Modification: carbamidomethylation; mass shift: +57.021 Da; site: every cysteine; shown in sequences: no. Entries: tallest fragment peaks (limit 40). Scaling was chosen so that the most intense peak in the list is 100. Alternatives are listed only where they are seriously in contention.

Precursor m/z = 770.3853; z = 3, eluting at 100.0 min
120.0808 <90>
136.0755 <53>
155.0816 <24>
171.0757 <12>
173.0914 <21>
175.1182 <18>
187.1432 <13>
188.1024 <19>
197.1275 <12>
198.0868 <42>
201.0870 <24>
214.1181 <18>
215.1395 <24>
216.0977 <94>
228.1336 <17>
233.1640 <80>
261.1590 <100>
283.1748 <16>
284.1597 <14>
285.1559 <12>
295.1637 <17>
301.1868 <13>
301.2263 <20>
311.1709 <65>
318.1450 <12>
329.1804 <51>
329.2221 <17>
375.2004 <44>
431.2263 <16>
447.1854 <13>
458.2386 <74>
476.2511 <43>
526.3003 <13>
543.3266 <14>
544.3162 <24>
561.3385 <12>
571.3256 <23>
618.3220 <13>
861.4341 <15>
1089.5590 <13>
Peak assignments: 175.1182 (y1) | 618.3220 (y5) | 861.4341 (y7) | 431.2263 (y7++) | 201.0870 (b2) | 173.0914 (a2) | 228.1336 (GAV internal) | 311.1709 (SQL-H2O internal) | 318.1450 (PGY internal) | 329.1804 (SQL internal) | 375.2004 (FGAV internal) | 447.1854 (PGYE internal) | 120.0808 (immonium F) | 136.0755 (immonium Y)
Best hit: EAVSQLPGYEFGAVKDENLSR
Probability: 60%
Other candidates: anything else (40%)
Measured neutral mass: 2308.134 Da

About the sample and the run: The study's record names Candida albicans and Proteus mirabilis HI4320. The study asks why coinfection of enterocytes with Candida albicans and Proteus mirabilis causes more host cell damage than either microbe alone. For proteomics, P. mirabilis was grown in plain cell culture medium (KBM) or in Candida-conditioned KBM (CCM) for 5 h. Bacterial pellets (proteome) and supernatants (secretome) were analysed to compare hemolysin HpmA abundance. Recorded for this sample: strain: HI4320; medium: KBM cell culture medium; treatment: none (unconditioned medium); time: 5 h. Enzyme used for proteolysis: trypsin. Which instrument? Q Exactive HF.